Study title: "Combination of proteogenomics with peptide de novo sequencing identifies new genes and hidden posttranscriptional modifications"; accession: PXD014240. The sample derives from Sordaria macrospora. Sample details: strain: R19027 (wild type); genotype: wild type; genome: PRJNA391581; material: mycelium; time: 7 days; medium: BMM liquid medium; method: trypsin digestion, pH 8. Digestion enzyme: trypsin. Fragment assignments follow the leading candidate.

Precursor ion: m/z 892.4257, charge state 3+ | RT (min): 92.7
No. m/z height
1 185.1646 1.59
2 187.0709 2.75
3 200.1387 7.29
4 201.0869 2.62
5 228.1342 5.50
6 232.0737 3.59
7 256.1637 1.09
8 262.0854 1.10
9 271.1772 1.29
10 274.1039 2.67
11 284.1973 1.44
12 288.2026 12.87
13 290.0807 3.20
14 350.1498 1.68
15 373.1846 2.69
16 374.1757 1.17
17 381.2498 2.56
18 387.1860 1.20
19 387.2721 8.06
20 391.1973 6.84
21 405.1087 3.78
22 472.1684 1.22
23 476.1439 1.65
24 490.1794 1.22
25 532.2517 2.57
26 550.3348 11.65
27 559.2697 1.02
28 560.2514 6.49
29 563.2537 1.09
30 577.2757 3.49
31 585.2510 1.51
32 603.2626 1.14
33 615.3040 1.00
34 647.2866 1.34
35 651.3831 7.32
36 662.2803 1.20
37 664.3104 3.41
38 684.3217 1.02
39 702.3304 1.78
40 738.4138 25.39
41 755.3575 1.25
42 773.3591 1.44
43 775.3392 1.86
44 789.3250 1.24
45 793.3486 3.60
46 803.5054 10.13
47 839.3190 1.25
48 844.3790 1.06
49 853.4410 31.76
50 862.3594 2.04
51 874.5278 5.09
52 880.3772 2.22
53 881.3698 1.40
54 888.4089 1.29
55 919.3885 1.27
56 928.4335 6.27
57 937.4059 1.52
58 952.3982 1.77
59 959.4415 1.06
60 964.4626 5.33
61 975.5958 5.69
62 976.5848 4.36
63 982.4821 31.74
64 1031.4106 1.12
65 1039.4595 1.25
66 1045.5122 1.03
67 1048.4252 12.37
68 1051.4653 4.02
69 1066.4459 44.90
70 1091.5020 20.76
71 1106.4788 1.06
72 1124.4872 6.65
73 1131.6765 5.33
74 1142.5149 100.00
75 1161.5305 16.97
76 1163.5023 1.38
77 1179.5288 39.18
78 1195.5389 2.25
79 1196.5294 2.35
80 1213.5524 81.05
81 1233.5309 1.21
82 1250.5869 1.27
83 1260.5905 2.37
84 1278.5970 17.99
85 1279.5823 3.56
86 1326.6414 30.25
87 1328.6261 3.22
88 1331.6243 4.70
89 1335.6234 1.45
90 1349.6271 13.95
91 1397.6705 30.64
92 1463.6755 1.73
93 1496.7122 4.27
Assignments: internal-GE 187.0709, a2+ 200.1387, b2+ 228.1342, internal-AC[Carbamidomethyl] 232.0737, internal-ALA 256.1637, internal-C[Carbamidomethyl]E-CO 262.0854, y2-NH3+ 271.1772, internal-ESG 274.1039, internal-LVA 284.1973, y2+ 288.2026, internal-C[Carbamidomethyl]E 290.0807, internal-YW 350.1498, b3-H2O+ 373.1846, internal-SGEL 387.1860, y3+ 387.2721, b3+ 391.1973, internal-C[Carbamidomethyl]ED 405.1087, internal-AC[Carbamidomethyl]ED 476.1439, y4+ 550.3348, b4-H2O+ 559.2697, b4-NH3+ 560.2514, b4+ 577.2757, b5-NH3+ 647.2866, y5+ 651.3831, b5+ 664.3104, y6+ 738.4138, b6-H2O+ 775.3392, b6+ 793.3486, y7+ 853.4410, b7+ 880.3772, b8-H2O+ 919.3885, b8+ 937.4059, y8+ 982.4821, b9+ 1066.4459, y9+ 1142.5149, b10-H2O+ 1161.5305, b10+ 1179.5288, y10-H2O+ 1195.5389, y10-NH3+ 1196.5294, y10+ 1213.5524, b11-H2O+ 1260.5905, b11+ 1278.5970, y11+ 1326.6414, b12-H2O+ 1331.6243, b12+ 1349.6271, y12+ 1397.6705
Possible identities:
* QVYWSESGELVALAC[Carbamidomethyl]EDSTYVLR | 99%
PTMs: carbamidomethylation on C15
Intensity explained: 80%
Backbone bonds with an ion: 20 of 22
Organism: Sordaria macrospora